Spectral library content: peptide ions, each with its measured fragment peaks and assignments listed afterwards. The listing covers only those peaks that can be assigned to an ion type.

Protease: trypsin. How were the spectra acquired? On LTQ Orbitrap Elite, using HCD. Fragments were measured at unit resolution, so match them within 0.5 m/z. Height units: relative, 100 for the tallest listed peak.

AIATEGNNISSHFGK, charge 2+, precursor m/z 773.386
157.09, 100 a2+ / 185.08, 77 b2+
1060.56, 68 y10+ / 662.33, 63 y6+
645.95, 53 y12++ / 256.12, 47 b3+
488.27, 44 y4+ / 1189.66, 43 y11+
681.52, 40 y13++ / 1061.65, 37 y10+ 13C
575.33, 31 y5+ / 889.46, 31 y8+
663.33, 31 y6+ 13C / 1190.71, 29 y11+ 13C
543.39, 28 b6+ / 1361.74, 27 y13+
1290.68, 26 y12+ / 1291.75, 25 y12+ 13C
339.19, 25 b4-H2O+ / 204.17, 23 y2+
351.17, 23 y3+ / 764.64, 22 precursor-H2O++
187.08, 21 y2-NH3+ / 890.61, 19 y8+ 13C
458.24, 18 a5+
Certainty: 99%

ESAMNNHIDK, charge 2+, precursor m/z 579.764
571.03, 100 precursor-H2O++ / 740.41, 23 y6+
262.15, 20 y2+ / 471.88, 19 y8++
515.46, 17 y9++ / 871.44, 16 y7+
942.55, 12 y8+ / 436.38, 12 y7++
147.16, 10 y1+ / 626.36, 8 y5+
270.10, 8 b3-H2O+ / 199.11, 8 b2-H2O+
741.39, 8 y6+ 13C / 288.11, 7 b3+
512.32, 7 y4+ / 375.23, 7 y3+
723.39, 7 y6-NH3+ / 189.15, 7 a2+
872.44, 6 y7+ 13C / 129.07, 6 y1-H2O+
766.36, 5 b7-H2O+ / 217.17, 5 b2+
943.50, 5 y8+ 13C / 994.50, 4 b9-H2O+
879.42, 3 b8-H2O+ / 370.83, 3 y6++
627.36, 3 y5+ 13C / 897.40, 3 b8+
1029.50, 3 y9+ / 854.34, 3 y7-NH3+
784.34, 2 b7+ / 401.15, 2 b4-H2O+
419.07, 2 b4+ / 513.32, 2 y4+ 13C
722.40, 2 y6-H2O+ / 724.42, 2 y6-NH3+ 13C
Certainty: 99%